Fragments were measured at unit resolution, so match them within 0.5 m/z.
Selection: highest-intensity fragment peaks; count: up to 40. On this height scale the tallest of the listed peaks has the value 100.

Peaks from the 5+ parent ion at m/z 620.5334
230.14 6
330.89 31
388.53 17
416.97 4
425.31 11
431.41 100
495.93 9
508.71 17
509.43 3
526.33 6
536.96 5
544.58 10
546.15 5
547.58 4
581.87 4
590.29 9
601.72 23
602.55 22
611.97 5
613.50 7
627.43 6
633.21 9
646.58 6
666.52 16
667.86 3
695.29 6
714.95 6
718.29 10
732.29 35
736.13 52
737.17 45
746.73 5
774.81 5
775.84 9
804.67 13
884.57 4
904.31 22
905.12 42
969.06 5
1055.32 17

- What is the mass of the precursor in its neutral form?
  In daltons, 3097.631, from (m/z − 1.00728) × 5.

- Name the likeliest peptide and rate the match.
    [TMT6plex]-MANLK[TMT6plex]ADEC[Carbamidomethyl]GSGDEGDK[TMT6plex]TK[TMT6plex]R: 0.99

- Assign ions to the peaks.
  732.29 y9²⁺
601.72 b7²⁺
904.31 b13²⁺
1055.32 b16²⁺
508.71 b5²⁺
666.52 b8²⁺
804.67 y11²⁺
544.58 b6²⁺
590.29 y12³⁺
633.21 y13³⁺ or y3
495.93 y4²⁺
775.84 y10²⁺
646.58 y7²⁺
774.81 b10²⁺
969.06 b14²⁺
536.96 y11³⁺
546.15 b3
581.87 y6²⁺
884.57 y12²⁺

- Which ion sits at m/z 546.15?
  Identity of m/z 546.15: b3 - the first 3 residues (MAN), charge 1+.

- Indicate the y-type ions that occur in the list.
  y4, y6, y7, y9, y10, y11 and y12.

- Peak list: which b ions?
  b3, b5, b6, b7, b8, b10, b13, b14 and b16.

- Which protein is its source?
  Nuclear migration protein NUM1 (NUM1, Q00402), residues 41 to 60.